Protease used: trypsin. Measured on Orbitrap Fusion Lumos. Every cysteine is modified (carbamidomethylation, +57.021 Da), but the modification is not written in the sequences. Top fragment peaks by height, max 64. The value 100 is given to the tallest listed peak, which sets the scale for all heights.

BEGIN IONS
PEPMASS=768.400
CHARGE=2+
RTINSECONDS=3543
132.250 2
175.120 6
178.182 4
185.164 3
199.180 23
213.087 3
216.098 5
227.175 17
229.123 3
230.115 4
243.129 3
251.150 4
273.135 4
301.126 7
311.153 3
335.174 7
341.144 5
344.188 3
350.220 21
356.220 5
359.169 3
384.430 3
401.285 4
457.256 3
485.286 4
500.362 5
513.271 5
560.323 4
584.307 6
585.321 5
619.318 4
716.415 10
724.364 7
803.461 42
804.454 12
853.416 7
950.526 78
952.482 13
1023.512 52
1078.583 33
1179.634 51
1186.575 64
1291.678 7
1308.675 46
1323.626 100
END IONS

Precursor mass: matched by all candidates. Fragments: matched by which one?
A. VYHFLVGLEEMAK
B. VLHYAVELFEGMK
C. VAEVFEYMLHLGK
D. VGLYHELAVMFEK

B, which is VLHYAVELFEGMK. Matched b and y ions per candidate: 0 for A, 9 for B, 0 for C and 1 for D.

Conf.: 99%
Matched peaks: a2 at 185.16; LH internal at 251.15; HY-CO internal at 273.14; HY internal at 301.13; y3 at 335.17; b3 at 350.22; a4 at 485.29; b4 at 513.27; b5 at 584.31; y6 at 724.36; y7 at 853.42; y8 at 952.48; y9 at 1023.51; y10 at 1186.58; y11 at 1323.63
Looks chimeric with: LLETQFSTDVLIR (2+, m/z 767.93): y1 at 175.12; b2 at 227.18; y3 at 401.29; b5 at 585.32; y7 at 803.46; y8 at 950.53; y9 at 1078.58; y10 at 1179.63; y11 at 1308.68